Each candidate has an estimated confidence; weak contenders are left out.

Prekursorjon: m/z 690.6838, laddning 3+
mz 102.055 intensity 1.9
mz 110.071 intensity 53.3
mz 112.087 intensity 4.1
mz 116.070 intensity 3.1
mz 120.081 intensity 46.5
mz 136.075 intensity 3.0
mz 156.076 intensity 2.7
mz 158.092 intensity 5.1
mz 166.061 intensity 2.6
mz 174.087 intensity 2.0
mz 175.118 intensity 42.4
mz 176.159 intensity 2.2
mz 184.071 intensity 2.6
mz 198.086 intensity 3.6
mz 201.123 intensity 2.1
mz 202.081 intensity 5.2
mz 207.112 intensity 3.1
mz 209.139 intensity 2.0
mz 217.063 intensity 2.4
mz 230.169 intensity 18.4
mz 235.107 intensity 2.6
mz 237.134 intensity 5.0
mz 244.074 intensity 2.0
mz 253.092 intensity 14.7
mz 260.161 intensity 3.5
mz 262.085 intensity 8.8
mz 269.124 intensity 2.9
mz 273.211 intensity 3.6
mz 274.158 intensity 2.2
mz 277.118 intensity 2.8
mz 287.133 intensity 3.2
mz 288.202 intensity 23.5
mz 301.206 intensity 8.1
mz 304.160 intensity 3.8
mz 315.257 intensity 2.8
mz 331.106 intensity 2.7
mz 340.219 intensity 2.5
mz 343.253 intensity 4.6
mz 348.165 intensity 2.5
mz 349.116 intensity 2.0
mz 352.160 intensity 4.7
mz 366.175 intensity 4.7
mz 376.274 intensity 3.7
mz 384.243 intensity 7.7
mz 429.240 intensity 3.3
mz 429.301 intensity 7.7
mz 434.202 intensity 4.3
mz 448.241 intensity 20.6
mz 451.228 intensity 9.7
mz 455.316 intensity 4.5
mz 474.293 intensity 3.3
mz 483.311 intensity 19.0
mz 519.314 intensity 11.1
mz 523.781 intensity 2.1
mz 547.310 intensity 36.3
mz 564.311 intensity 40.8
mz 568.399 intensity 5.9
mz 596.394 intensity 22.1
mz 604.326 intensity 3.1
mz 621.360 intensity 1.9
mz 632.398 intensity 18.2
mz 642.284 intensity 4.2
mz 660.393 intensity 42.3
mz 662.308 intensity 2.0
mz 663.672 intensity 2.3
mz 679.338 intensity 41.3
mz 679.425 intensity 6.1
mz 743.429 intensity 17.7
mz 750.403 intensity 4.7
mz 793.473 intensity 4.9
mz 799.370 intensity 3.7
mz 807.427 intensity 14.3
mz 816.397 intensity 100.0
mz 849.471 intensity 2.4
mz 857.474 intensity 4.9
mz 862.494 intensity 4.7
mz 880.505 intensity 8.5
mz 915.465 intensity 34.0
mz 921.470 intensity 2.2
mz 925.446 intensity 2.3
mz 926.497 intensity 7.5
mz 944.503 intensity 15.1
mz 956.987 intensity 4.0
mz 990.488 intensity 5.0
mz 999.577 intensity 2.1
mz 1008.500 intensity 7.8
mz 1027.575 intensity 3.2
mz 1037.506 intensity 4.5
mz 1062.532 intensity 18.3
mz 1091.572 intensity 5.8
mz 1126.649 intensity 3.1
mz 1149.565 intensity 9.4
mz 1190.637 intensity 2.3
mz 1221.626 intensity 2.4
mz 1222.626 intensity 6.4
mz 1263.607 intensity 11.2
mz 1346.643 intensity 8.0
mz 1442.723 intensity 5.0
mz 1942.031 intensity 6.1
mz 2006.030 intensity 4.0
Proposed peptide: [+229.1629]-AM[+15.9949]VIM[+15.9949]NSFVHDIFER
Conf.: confident
Mods: a TMT 6/10/11-plex tag on the N-terminus, oxidation on M2 and oxidation on M5; Elemental formula: C89[13C]4H145N22[15N]O26S2; Calculated mass: 2069.0277 Da; Precursor error: +0.9 ppm; Cleavages seen: 14 of 14; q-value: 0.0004; From protein: Histone H2B (NEMVEDRAFT_v1g228495, A7RPX4); Location: 56-70; Measured neutral mass: 2069.030 Da; Order not shown by the fragments: none
Peak annotations:
- immonium E, 102.055
- immonium H, 110.071
- immonium R-NH3, 112.087
- immonium F, 120.081
- y1-NH3, 158.092
- internal NS-CO, 174.087
- y1, 175.118
- internal NS-H2O, 184.071
- internal NS, 202.081
- internal SF-CO, 207.112
- internal VH-CO, 209.139
- cleaved tag, 230.169
- internal SF, 235.107
- internal VH, 237.134
- internal HD, 253.092
- internal M[+15.9949]N, 262.085
- a1, 273.211
- internal FE, 277.118
- y2-NH3, 287.133
- b1, 301.206
- y2, 304.160
- internal M[+15.9949]NS-H2O, 331.106
- internal M[+15.9949]NS, 349.116
- internal VHD, 352.160
- internal HDI, 366.175
- b2-CH4SO, 384.243
- y3-NH3, 434.202
- b2, 448.241
- y3, 451.228
- b3-CH4SO, 483.311
- a3, 519.314
- b3, 547.310
- y4, 564.311
- b4-CH4SO, 596.394
- a4, 632.398
- b4, 660.393
- y5-NH3, 662.308
- y5, 679.338
- b5-CH4SO, 743.429
- y6-NH3, 799.370
- b5, 807.427
- y6, 816.397
- b6-CH4SO, 857.474
- y7, 915.465
- b6, 921.470
- b7-CH4SO, 944.503
- b7-H2O, 990.488
- b7, 1008.500
- y8, 1062.532
- b8-CH4SO, 1091.572
- y9, 1149.565
- b9-CH4SO, 1190.637
- y10, 1263.607
- y11-CH4SO, 1346.643
- b11-CH4SO, 1442.723

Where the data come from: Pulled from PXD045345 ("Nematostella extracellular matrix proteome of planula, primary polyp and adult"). Biological source: Nematostella vectensis. Recorded for this sample: material: decellularized mesoglea (extracellular matrix). Protein cleavage by trypsin. Data acquired on Q Exactive.